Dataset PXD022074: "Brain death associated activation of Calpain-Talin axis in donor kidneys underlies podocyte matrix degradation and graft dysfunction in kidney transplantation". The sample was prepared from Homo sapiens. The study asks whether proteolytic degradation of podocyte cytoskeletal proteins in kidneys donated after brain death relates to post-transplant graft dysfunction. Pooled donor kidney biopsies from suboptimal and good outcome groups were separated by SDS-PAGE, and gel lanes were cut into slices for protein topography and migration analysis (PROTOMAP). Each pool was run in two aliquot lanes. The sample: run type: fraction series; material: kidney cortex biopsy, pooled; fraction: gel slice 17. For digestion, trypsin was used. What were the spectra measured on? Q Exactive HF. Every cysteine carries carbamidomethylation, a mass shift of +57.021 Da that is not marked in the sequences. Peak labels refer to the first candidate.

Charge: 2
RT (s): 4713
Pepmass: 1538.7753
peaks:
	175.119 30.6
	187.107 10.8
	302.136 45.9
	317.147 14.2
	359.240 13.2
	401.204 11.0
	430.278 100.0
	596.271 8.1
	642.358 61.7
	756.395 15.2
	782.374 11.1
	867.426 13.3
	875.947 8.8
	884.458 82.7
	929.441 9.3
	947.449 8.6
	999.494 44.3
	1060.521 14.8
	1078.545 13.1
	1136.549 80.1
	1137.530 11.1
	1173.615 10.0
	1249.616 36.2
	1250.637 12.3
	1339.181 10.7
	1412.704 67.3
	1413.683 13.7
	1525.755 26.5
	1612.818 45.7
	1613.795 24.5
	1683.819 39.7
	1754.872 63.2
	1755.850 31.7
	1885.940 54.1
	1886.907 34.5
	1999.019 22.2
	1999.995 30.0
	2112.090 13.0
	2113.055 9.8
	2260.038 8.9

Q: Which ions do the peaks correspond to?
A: 175.119 is y1; 359.240 is y3; 430.278 is y4; 642.358 is y6; 756.395 is y7; 884.458 is y8; 999.494 is y9; 1136.549 is y10; 1249.616 is y11; 1412.704 is y12; 1525.755 is y13; 1612.818 is y14; 1683.819 is y15; 1754.872 is y16; 1885.940 is y17; 1999.019 is y18; 2112.090 is y19; 187.107 is b2; 302.136 is b3; 401.204 is b4; 1078.545 is b10; 867.426 is y8-17; 947.449 is b9-18; 1060.521 is b10-18; 1173.615 is b11-18; 317.147 is TNT internal

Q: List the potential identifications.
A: SVDVTNTTFLLMAASIYLHDQNPDAALR, 0.99

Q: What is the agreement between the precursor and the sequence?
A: Error +0.8 ppm vs. calculated m/z 1538.7740.

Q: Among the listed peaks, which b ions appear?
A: b2, b3, b4 and b10.

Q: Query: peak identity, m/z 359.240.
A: m/z 359.240: y3, the last 3 residues (ALR), charge 1+.

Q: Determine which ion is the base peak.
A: What appears at m/z 430.278 is y4, namely the last 4 residues (AALR), charge 1+.